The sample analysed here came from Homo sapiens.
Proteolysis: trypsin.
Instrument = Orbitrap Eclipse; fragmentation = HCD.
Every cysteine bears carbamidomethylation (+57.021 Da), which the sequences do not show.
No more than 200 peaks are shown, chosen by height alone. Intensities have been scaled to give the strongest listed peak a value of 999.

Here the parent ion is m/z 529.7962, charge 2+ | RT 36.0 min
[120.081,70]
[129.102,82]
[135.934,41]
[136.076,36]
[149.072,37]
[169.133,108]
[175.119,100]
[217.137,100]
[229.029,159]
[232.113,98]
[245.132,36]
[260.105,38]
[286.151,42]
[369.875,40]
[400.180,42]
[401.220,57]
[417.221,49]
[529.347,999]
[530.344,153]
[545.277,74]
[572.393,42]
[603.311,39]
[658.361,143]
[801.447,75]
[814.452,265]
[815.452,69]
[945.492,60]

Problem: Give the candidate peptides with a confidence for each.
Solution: LMRLQNQR
Confidence: 99%
Could also be: none

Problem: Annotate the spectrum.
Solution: 175.119 [y1+], 217.137 [a2+], 245.132 [b2+], 286.151 [y2-NH3+], 417.221 [y3+], 545.277 [y4+], 658.361 [y5+], 814.452 [y6+], 815.452 [y6+ M+1], 945.492 [y7+]

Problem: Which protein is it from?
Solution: Ferritin, mitochondrial (FTMT, Q8N4E7), residues 129 to 136.

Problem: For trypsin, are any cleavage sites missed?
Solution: Missed cleavage count: 1; located after R3.